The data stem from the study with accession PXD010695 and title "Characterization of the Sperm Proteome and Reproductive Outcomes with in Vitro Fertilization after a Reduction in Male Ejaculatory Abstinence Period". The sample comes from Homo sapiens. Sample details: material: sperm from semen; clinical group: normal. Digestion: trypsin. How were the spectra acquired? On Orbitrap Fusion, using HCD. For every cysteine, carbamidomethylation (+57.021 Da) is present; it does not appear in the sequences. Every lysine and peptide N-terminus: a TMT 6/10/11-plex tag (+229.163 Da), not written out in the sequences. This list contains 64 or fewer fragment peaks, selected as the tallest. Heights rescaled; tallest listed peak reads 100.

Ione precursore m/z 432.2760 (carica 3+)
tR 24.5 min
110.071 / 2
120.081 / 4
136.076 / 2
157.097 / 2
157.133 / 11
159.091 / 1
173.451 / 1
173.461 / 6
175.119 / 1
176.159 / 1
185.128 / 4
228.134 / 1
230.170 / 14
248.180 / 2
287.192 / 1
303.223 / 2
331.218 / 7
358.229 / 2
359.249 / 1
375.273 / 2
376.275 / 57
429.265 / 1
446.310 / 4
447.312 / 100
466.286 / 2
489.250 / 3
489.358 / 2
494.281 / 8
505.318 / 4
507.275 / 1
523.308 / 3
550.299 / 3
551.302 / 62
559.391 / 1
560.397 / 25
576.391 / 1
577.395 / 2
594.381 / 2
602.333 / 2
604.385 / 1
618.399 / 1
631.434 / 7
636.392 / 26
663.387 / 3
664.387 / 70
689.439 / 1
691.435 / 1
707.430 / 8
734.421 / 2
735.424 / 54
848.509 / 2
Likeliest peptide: TYGLALAK, 0.99
Share of listed intensity explained: 88%
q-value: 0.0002
Protein match: Transketolase-like protein 2 (TKTL2, Q9H0I9)
Organism: Homo sapiens
Measured neutral mass: 1293.806 Da
Order not fixed by the main ion series: none
Peak identities:
376.275  y1
447.312  y2
560.397  y3
631.434  y4
331.218  b1
494.281  b2
551.302  b3
664.387  b4
735.424  b5
848.509  b6
359.249  y1-17
303.223  a1
466.286  a2
523.308  a3
636.392  a4
707.430  a5
157.133  LA-28 internal
185.128  LA internal
136.076  imm(Y)
230.170  cleaved tag